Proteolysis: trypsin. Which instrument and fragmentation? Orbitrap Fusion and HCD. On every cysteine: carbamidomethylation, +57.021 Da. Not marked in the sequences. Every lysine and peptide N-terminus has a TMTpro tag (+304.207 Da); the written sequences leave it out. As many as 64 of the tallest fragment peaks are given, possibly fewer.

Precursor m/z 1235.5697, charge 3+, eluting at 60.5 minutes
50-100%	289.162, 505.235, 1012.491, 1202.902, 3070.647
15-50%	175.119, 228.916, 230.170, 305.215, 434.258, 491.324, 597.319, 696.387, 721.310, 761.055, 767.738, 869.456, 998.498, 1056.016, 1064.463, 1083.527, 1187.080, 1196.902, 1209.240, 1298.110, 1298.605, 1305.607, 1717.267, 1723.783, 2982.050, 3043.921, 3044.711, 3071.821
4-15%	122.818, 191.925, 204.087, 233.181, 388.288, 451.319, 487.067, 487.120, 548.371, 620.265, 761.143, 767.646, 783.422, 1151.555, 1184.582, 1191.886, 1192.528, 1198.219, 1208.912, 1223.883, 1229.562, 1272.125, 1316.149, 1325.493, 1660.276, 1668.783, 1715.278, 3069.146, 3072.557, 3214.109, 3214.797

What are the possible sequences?
- EYVSNDATQS[Phospho]DDEEKLQSQQTDTDGGR | 0.95

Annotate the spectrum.
175.119 y1, 289.162 y3, 305.215 cleaved tag, 434.258 b1, 505.235 y5, 597.319 b2, 620.265 y6, 696.387 b3, 721.310 y7, 783.422 b4, 869.456 y13++, 998.498 y15++, 1012.491 b6, 1056.016 y16++, 1064.463 y10, 1083.527 b7, 1151.555 b15-H3PO4++, 1184.582 b8, 1192.528 y11, 1202.902 parent-H3PO4+++, 1229.562 parent-H2O+++, 1272.125 b17-H3PO4++, 1298.110 y21-H3PO4++, 1298.605 y21-H3PO4++ isotope, 1305.607 y12

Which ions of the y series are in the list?
y1, y3, y5, y6, y7, y10, y11, y12, y13, y15 and y16.

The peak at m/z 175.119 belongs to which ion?
m/z 175.119 represents y1, namely the last residue (R), charge 1+.